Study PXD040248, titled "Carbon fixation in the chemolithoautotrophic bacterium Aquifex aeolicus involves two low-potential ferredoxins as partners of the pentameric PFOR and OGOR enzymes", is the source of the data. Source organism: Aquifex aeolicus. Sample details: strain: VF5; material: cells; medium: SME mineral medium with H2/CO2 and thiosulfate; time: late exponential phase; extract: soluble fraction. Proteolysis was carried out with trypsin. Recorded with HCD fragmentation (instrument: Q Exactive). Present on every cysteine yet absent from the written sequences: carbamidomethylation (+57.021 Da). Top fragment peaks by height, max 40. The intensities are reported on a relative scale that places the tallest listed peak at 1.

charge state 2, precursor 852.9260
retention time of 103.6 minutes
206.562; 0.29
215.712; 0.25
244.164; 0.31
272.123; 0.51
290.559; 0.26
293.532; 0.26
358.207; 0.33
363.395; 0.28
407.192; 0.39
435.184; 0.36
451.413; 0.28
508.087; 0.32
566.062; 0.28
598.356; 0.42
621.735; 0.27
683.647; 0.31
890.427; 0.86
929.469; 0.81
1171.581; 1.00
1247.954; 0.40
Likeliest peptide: GVDYVEITDQNLNPK
Confidence: high, 90%
Modified residues: none
Elemental formula: C74H117N19O27
Calculated monoisotopic mass: 1703.8366 Da
Error: +0.5 ppm
Bond coverage: 6 of 14
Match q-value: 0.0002
Source protein: Pantothenate synthetase (panC, O67891)
Residues: 240-254
Protein's organism: Aquifex aeolicus
Measured neutral mass: 1703.837 Da
Stretches of unproven order: G1-D3, E6-I7, T8-L12, P14-K15
What each peak is:
206.562; 0.29 = unknown
215.712; 0.25 = unknown
244.164; 0.31 = y2
272.123; 0.51 = b3
290.559; 0.26 = unknown
293.532; 0.26 = unknown
358.207; 0.33 = y3
363.395; 0.28 = unknown
407.192; 0.39 = a4
435.184; 0.36 = b4
451.413; 0.28 = unknown
508.087; 0.32 = unknown
566.062; 0.28 = unknown
598.356; 0.42 = unknown
621.735; 0.27 = unknown
683.647; 0.31 = unknown
890.427; 0.86 = unknown
929.469; 0.81 = y8
1171.581; 1.00 = y10
1247.954; 0.40 = unknown